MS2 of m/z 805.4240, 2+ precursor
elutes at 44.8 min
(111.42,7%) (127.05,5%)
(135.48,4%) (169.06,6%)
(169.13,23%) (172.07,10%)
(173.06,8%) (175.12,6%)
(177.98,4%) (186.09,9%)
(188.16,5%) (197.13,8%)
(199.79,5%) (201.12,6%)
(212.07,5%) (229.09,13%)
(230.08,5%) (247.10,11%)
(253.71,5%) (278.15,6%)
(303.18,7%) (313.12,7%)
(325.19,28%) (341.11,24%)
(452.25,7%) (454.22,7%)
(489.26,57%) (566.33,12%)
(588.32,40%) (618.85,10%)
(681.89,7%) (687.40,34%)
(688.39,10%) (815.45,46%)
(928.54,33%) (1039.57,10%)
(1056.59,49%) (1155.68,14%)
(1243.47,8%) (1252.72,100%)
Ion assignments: 169.13: internal-PV-28, 173.06: b2, 175.12: y1, 186.09: internal-GQ, 197.13: internal-PV, 212.07: b3-18, 230.08: b3, 303.18: y2, 325.19: internal-QPV, 341.11: b4-17, 489.26: y3, 566.33: internal-PVQLQ, 588.32: y4, 687.40: y5, 815.45: y6, 928.54: y7, 1039.57: y8-17, 1056.59: y8, 1155.68: y9, 1252.72: y10
Assignment: GN(deam)GQPVQLQVVWQR
How sure: 90%
Close rivals: GNGQ(deam)PVQLQVVWQR [10%]
Molecular formula: C71H112N22O21 | Monoisotopic mass: 1608.8372 Da | Precursor error: -2.4 ppm | Backbone bonds with an ion: 12 of 13 | Protein: Exosome complex component 10 (EXOSC10, Q01780) | Location: 459-472 | Precursor neutral mass: 1608.833 Da | Order not fixed by the main ion series: G1-N2

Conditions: The sample was prepared from Homo sapiens. Protease used: trypsin. MS2 fragmentation method: HCD.